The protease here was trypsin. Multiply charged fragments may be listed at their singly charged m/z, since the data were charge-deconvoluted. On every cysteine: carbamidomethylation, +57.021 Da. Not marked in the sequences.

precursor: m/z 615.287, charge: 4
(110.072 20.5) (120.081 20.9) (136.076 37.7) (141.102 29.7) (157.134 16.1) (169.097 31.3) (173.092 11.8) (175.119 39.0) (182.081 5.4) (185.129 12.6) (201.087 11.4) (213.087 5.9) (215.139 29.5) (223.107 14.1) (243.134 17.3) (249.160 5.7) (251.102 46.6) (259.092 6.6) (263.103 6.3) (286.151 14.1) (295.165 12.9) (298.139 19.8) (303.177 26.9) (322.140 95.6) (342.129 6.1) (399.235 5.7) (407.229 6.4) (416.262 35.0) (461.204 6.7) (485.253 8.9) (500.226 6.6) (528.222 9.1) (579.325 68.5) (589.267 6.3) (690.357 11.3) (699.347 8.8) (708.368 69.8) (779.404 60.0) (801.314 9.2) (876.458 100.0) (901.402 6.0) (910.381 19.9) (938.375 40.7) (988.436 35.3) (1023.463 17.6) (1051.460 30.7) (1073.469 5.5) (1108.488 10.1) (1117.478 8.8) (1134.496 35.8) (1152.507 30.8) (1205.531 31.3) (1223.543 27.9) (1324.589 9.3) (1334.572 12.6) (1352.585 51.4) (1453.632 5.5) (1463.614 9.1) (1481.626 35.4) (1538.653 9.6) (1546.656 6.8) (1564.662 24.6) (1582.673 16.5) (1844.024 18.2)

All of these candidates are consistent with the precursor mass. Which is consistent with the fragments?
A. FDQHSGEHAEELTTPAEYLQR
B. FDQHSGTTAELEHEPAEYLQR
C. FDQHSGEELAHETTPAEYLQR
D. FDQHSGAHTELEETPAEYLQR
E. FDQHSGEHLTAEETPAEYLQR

FDQHSGEHLTAEETPAEYLQR, choice E. Count of matched b and y ions: 13 for A, 11 for B, 12 for C, 13 for D and 17 for E.

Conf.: 99%
Assigned peaks: 876.46 is y7, 708.37 is y5, 579.33 is y4, 779.40 is y6, 1352.59 is b12, 938.38 is b8, 175.12 is y1, 136.08 is Y immonium, 1134.50 is b10-H2O, 1481.63 is b13, 416.26 is y3, 1205.53 is b11-H2O, 169.10 is int. PA, 1152.51 is b10, 1051.46 is b9, 141.10 is int. PA-CO, 215.14 is int. LT, 1223.54 is b11, 303.18 is y2, 1564.66 is b14-H2O, 120.08 is F immonium, 110.07 is H immonium, 910.38 is a8, 298.14 is int. PAE, 1023.46 is a9, 1582.67 is b14, 286.15 is y2-NH3, 1334.57 is b12-H2O, 173.09 is int. TA, 201.09 is int. AE, 690.36 is y5-H2O, 1324.59 is a12, 801.31 is b7, 528.22 is b4, 1463.61 is b13-H2O, 461.20 is int. PAEY, 259.09 is int. EE, 500.23 is a4, 263.10 is b2, 399.24 is y3-NH3, 1453.63 is a13